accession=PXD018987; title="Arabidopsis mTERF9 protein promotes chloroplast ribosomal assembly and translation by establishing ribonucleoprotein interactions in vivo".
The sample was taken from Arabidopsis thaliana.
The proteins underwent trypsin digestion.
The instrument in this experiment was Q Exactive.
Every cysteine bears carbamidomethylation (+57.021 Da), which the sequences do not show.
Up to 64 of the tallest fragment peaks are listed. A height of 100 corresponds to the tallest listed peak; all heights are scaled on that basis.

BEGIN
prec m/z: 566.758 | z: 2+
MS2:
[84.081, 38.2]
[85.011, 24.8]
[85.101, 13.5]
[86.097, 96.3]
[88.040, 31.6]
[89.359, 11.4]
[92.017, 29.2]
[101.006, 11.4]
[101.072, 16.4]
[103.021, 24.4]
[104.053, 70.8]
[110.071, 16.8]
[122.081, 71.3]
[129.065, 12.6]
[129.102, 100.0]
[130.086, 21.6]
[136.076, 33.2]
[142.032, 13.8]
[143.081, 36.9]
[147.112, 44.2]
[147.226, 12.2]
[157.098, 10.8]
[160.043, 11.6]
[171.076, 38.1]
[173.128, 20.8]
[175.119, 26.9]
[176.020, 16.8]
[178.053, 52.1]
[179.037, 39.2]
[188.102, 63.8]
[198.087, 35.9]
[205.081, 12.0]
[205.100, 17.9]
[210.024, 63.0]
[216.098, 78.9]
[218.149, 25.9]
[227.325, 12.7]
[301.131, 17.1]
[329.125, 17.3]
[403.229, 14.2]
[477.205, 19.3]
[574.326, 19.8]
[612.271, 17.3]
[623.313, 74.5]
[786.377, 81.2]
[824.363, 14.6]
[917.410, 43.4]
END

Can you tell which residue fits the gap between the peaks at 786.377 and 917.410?
It works out to 131.033, which fits methionine (M) (residue mass 131.040).

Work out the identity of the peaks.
{"147.112": "y(1) +K", "218.149": "y(2) +A", "403.229": "y(4) +NA", "623.313": "y(6) +GY", "786.377": "y(7) +Y", "917.410": "y(8) +M", "216.098": "b(2) +NT", "129.102": "y(1)-H2O", "130.086": "y(1)-NH3", "198.087": "b(2)-H2O", "329.125": "b(3)-H2O", "188.102": "a(2)", "84.081": "immonium K-NH3", "104.053": "immonium M", "136.076": "immonium Y"}

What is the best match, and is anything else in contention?
NTMYGYNAAK - 99%